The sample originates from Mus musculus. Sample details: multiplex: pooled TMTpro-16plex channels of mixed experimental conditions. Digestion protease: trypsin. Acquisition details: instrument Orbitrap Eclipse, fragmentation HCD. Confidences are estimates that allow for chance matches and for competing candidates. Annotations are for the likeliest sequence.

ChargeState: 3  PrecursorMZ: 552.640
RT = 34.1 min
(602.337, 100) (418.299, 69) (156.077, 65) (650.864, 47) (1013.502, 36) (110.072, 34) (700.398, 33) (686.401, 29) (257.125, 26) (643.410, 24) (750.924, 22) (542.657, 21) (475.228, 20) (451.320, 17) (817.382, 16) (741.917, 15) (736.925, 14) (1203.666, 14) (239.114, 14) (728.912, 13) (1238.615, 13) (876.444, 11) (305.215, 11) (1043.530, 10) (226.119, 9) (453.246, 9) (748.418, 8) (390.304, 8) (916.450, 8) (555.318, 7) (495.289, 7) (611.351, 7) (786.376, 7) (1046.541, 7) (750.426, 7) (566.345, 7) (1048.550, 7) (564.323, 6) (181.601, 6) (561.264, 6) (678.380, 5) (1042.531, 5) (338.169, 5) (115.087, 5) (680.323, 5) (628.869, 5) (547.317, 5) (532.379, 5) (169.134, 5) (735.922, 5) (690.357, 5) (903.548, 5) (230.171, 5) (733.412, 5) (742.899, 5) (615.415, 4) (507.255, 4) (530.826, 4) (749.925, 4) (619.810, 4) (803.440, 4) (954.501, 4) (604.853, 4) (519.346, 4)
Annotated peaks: 817.382: y6, 916.450: y7, 1013.502: y8, 507.255: y8 2+, 1238.615: y10, 619.810: y10 2+, 418.299: b1, 643.410: b3, 390.304: a1, 615.415: a3, 305.215: intact tag
Top hit: [TMTpro]-LPQPVYETVQR with a sodium ion in place of a proton (+21.982 Da) (unlocalised) (doubtful)
Neutral mass: 1654.898 Da